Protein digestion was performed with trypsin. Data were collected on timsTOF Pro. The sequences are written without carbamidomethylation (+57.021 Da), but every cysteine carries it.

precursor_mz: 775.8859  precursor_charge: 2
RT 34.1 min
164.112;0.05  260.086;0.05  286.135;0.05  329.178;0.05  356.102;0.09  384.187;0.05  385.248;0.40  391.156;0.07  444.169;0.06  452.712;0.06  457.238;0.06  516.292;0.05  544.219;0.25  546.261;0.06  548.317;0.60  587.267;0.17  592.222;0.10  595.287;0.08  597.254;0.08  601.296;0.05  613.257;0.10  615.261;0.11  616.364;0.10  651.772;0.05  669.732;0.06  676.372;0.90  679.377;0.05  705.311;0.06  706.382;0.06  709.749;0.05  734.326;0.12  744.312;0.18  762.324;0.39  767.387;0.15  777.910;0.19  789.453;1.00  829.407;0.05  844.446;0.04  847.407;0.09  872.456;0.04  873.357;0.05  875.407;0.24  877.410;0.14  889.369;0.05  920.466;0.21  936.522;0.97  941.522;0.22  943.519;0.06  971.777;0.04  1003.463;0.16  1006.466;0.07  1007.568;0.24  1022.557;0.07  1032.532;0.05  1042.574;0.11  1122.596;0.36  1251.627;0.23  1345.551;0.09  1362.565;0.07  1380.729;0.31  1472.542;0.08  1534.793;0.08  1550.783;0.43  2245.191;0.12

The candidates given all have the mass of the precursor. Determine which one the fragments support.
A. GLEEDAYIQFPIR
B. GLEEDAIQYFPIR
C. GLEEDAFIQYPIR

(C)
Number of matched b and y ions: 6 for A, 6 for B and 12 for C.

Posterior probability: 99%
Peak identities: 385.25 (y3) | 544.22 (b5) | 548.32 (y4) | 597.25 (b6-H2O) | 615.26 (b6) | 676.37 (y5) | 734.33 (a7) | 744.31 (b7-H2O) | 762.32 (b7) | 767.39 (precursor-NH3(2+)) | 789.45 (y6) | 847.41 (a8) | 875.41 (b8) | 936.52 (y7) | 1003.46 (b9) | 1007.57 (y8) | 1122.60 (y9) | 1251.63 (y10)